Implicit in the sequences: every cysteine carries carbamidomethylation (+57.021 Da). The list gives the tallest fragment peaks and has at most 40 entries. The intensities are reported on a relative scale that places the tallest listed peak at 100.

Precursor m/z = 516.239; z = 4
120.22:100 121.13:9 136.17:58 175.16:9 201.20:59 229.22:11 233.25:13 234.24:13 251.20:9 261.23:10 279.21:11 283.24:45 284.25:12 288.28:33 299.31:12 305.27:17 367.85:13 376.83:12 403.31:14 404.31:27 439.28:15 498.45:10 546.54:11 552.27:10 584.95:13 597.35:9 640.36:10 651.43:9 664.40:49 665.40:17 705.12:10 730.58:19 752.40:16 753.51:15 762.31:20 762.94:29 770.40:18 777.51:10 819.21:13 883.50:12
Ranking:
  FYDIDEGHILM[+15.9949]DGHDLR (99%)
Modified residues: oxidation on M11; Calculated mass: 2060.9262 Da; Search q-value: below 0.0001; Measured neutral mass: 2060.927 Da
Ion assignments:
| m/z | ion |
|---|---|
| 120.22 | imm. F |
| 136.17 | imm. Y |
| 175.16 | y1 |
| 283.24 | a2 |
| 288.28 | y2 |
| 299.31 | y5²⁺ |
| 403.31 | y3 |
| 584.95 | y15³⁺ |
| 597.35 | y5 |
| 640.36 | y11²⁺ |
| 705.12 | y12²⁺ |
| 762.31 | y13²⁺ or b13²⁺ |
| 819.21 | y14²⁺ |

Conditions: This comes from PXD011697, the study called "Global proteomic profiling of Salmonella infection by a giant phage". Source organism: Salmonella phage SPN3US. Sample details: material: cells; medium: M9CA medium with glucose. The digestion used trypsin. MS/MS acquired on Orbitrap Fusion Lumos. Fragment m/z values are accurate only to about 0.5.